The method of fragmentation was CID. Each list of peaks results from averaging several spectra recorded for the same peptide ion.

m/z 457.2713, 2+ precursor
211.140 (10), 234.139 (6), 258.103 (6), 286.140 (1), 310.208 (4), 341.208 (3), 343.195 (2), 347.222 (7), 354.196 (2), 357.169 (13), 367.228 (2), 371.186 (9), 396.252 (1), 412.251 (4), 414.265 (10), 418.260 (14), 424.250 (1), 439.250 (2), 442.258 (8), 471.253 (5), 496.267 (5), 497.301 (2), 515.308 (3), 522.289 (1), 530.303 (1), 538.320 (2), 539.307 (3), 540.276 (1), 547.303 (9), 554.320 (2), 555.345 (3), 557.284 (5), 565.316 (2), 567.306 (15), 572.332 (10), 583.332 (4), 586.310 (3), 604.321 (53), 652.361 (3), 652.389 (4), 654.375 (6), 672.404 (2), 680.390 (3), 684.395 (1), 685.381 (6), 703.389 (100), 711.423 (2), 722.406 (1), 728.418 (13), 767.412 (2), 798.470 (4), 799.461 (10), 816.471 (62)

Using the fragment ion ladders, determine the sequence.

The precursor's neutral mass is 912.528 Da, given m/z 457.2713 and charge 2+.

The y series goes from the C-terminus, and its starting value is water plus a proton (19.018):
y2 234.139: +215.121 = possibly K + S
y3 347.222: +113.083 = L/I
y4 418.260: +71.038 = A
y5 547.303: +129.043 = E
y6 604.321: +57.018 = G
y7 703.389: +99.068 = V
y8 816.471: +113.082 = L/I
Delta mass, final y ion to intact peptide (MH+): 97.06 = P

The b series goes from the N-terminus, and its starting value is a proton (1.007):
b2 211.140: +210.133 = possibly L/I + P
b3 310.208: +99.068 = V
b4 367.228: +57.020 = G
b5 496.267: +129.039 = E
b6 567.306: +71.039 = A
b7 680.390: +113.084 = L/I
b8 767.412: +87.022 = S
From the final b ion to the whole peptide (MH+ minus water): 128.11 = K

The match is the peptide PLVGEALSK. Its calculated mass is 912.528 Da. Note that the steps do not separate L from I.

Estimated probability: 0.99
Fragment annotation: {"211.140": "b2", "234.139": "y2", "258.103": "internal GEA", "286.140": "internal VGE", "310.208": "b3", "343.195": "y7-18^2+", "347.222": "y3", "357.169": "internal VGEA", "367.228": "b4", "371.186": "internal GEAL", "418.260": "y4", "496.267": "b5", "539.307": "a6", "547.303": "y5", "567.306": "b6", "586.310": "y6-18", "604.321": "y6", "652.389": "a7", "680.390": "b7", "685.381": "y7-18", "703.389": "y7", "767.412": "b8", "798.470": "y8-18", "816.471": "y8"}